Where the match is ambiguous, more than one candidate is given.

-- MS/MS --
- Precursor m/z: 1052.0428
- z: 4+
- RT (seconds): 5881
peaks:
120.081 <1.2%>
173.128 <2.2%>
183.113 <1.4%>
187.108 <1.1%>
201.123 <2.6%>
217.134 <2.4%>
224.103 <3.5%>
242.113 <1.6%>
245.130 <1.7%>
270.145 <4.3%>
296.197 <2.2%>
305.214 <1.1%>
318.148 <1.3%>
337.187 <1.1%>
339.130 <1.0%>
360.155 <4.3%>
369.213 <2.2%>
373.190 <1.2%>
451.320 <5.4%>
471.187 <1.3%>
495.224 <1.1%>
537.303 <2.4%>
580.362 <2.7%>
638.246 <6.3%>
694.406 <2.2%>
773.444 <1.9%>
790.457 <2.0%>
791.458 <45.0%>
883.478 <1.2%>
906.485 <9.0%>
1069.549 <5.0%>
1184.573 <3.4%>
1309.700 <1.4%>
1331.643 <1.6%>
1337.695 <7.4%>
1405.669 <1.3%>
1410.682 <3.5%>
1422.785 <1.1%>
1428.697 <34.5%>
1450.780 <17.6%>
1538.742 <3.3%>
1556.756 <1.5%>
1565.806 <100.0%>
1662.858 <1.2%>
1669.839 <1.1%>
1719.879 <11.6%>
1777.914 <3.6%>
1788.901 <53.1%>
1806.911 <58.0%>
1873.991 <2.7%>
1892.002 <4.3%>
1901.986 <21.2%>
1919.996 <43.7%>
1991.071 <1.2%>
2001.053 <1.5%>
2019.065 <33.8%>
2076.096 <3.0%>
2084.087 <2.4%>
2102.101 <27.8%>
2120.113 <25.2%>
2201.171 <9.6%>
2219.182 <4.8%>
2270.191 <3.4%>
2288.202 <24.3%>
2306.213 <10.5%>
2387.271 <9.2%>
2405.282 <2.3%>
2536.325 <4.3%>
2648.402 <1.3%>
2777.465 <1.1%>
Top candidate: [TMTpro]-YC[Carbamidomethyl]VRPNSGVIDPGSIVTVSVMLQPFDYDPNEK[TMTpro] - 0.99
Protein: Vesicle-associated membrane protein-associated protein A (Vapa, Q9Z270)
Observed mass: 4204.142 Da
Fragment assignments: b11 1565.81; b14 1806.91; b14-H2O 1788.90; y4 791.46; b15 1920.00; y9 1428.70; b16 2019.07; b17-H2O 2102.10; b17 2120.11; b19-H2O 2288.20; b15-H2O 1901.99; b10 1450.78; b13 1719.88; b19 2306.21; b18-H2O 2201.17; b20-H2O 2387.27; y5 906.49; b9 1337.70; int PFDYD 638.25; y1 451.32; y6 1069.55; b18 2219.18; b21 2536.33; int PFD 360.16; a15 1892.00; int PGS-H2O 224.10; y9-H2O 1410.68; y7 1184.57; y10-H2O 1538.74; y2 580.36; int SI 201.12; b20 2405.28; int SI-CO 173.13; y3 694.41; y4-H2O 773.44; int ML 245.13; int PGS 242.11; y8 1331.64; y10 1556.76; b16-H2O 2001.05; a9 1309.70; int SI-H2O 183.11; int SVM 318.15; a16 1991.07; b4 883.48; int MLQ 373.19; Imm-F 120.08; b12 1662.86; a10 1422.79; whole tag 305.21; y11 1669.84; b23 2777.47; int VS 187.11

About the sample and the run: Sample species: Rattus norvegicus. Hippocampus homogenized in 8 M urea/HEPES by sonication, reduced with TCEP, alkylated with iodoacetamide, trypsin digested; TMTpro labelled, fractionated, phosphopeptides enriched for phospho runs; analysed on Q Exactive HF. Protease for the digest: trypsin. Acquired on Q Exactive HF.